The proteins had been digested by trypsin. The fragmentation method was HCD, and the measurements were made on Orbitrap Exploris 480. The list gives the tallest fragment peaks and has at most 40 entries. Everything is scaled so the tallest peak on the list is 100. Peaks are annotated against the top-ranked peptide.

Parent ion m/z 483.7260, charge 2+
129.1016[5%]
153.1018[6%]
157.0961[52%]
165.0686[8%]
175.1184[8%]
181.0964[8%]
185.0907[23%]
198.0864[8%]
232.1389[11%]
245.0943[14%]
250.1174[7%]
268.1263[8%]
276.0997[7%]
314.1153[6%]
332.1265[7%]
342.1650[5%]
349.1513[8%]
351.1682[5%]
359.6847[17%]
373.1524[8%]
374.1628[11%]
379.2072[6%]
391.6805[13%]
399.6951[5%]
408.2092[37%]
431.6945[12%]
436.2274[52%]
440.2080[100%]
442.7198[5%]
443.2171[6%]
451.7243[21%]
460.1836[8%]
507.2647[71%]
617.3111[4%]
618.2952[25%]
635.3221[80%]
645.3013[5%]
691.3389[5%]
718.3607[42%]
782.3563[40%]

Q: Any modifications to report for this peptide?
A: Yes, report oxidation on M3.

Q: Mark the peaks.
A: 175.12 (y1) | 232.14 (y2) | 379.21 (y3) | 436.23 (y4) | 507.26 (y5) | 635.32 (y6) | 782.36 (y7) | 391.68 (y7²⁺) | 440.21 (y8²⁺) | 185.09 (b2) | 332.13 (b3) | 460.18 (b4) | 618.30 (y6-NH3) | 718.36 (y7-CH4SO) | 359.68 (y7-CH4SO²⁺) | 408.21 (y8-CH4SO²⁺) | 431.69 (y8-NH3²⁺) | 268.13 (b3-CH4SO) | 314.12 (b3-H2O) | 157.10 (a2) | 451.72 (p-CH4SO²⁺) | 245.09 (int(PM[Oxidation])) | 276.10 (int(M[Oxidation]Q)) | 373.15 (int(PM[Oxidation]Q))

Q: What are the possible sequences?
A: SPM[Oxidation]QAGFGR
Match confidence: firm

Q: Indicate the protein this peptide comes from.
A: Phosphoglucomutase-2 (pgm-2, O45934), residues 57 to 65.